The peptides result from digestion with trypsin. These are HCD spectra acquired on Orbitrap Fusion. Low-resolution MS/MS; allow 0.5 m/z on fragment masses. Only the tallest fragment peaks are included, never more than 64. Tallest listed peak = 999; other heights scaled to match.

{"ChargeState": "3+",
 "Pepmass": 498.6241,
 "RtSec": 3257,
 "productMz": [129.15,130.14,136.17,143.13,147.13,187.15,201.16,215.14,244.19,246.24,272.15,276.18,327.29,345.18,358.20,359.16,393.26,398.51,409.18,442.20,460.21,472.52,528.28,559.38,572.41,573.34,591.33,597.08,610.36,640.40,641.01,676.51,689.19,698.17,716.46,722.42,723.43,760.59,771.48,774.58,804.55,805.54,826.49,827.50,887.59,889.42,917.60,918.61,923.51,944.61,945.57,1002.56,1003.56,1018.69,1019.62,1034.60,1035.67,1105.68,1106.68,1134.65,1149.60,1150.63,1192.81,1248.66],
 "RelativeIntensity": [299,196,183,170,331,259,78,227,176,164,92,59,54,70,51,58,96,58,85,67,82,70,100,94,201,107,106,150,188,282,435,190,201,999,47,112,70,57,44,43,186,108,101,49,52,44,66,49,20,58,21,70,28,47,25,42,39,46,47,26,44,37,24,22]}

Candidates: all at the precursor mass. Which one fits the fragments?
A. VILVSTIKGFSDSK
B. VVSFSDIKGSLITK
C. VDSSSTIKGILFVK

C. Matches (b and y ions) = 5 for A, 2 for B and 14 for C.

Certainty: high
Peak identities: 129.15 y1-H2O+; 147.13 y1+; 187.15 a2+; 215.14 b2+; 246.24 y2+; 393.26 y3+; 597.08 y11++; 640.40 y12++; 676.51 y6+; 698.17 y13++; 804.55 y7+; 805.54 y7+ iso1; 917.60 y8+; 918.61 y8+ iso1; 1018.69 y9+; 1019.62 y9+ iso1; 1105.68 y10+; 1192.81 y11+; 1248.66 b12+